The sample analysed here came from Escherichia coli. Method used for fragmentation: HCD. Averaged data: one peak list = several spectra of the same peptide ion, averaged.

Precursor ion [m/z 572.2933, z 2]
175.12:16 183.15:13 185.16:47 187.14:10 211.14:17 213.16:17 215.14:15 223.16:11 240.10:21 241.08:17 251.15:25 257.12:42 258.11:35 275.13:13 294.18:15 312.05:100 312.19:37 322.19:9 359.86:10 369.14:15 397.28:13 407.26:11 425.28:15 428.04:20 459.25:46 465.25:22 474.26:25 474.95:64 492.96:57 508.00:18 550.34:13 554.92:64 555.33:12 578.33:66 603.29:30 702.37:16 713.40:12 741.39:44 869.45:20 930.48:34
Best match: HLVDLYQQQ
Assignment confidence: near certain
Could also be: -
Share of listed intensity explained: 28%
Bonds covered: 5 of 8
Protein: Transaldolase A (talA, P0A867)
Position in protein: 113-121
Protein's organism: Escherichia coli
Order not shown by the fragments: H1-L2, V3-D4
Ions assigned: {"y2": 275.13, "b2": 251.15, "b4": 465.25, "b5": 578.33, "b6": 741.39, "b7": 869.45, "y2-H2O": 257.12, "y2-NH3": 258.11, "a2": 223.16, "a5": 550.34, "a6": 713.40}